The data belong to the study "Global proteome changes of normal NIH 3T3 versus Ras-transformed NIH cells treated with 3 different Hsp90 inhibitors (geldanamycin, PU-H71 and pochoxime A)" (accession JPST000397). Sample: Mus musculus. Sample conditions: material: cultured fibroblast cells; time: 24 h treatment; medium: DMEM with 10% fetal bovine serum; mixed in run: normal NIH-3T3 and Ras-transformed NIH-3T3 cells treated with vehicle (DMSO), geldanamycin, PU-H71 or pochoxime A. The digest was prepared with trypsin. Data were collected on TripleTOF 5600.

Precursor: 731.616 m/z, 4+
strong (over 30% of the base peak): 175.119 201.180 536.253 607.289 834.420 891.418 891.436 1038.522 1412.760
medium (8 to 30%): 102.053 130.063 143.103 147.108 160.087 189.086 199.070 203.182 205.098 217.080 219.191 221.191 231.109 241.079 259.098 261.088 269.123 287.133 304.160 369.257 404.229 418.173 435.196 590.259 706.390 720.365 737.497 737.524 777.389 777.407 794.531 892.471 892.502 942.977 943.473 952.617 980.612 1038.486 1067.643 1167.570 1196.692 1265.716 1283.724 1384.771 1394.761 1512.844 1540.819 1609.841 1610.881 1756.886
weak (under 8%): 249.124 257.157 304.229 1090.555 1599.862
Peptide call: [iTRAQ8plex]-K[iTRAQ8plex]GWSESEQSEEFGGGIATMER
Confidence in the match: 99%
Also possible: -
Monoisotopic mass: 2922.4279 Da | Backbone bonds with an ion: 19 of 20 | Source protein: LIM domain and actin-binding protein 1 (Lima1, Q9ERG0) | Protein positions: 612-632 | Organism: Mus musculus | Observed mass: 2922.435 Da | Residues the ladder does not order: S9-E10
Fragment matches: 891.436 (y(9)); 607.289 (y(5)); 834.420 (y(8)); 175.119 (y(1)); 1412.760 (b(7)); 536.253 (y(4)); 1540.819 (b(8)); 1196.692 (b(5)); 943.473 (b(11)^2+); 1283.724 (b(6)); 777.389 (y(7)); 1038.486 (y(10)); 1609.841 (b(9)-H2O); 1756.886 (b(10)); 980.612 (b(3)); 287.133 (y(2)-NH3); 1265.716 (b(6)-H2O); 217.080 (int(SE)); 737.524 (b(1)); 199.070 (int(SE-H2O)); 720.365 (y(6)); 418.173 (y(3)-NH3); 435.196 (y(3)); 369.257 (b(1)^2+); 1067.643 (b(4)); 205.098 (int(FG)); 189.086 (int(SE-CO)); 304.160 (y(2)); 952.617 (a(3)); 794.531 (b(2)); 1384.771 (a(7)); 261.088 (int(ME)); 590.259 (y(5)-NH3); 1394.761 (b(7)-H2O)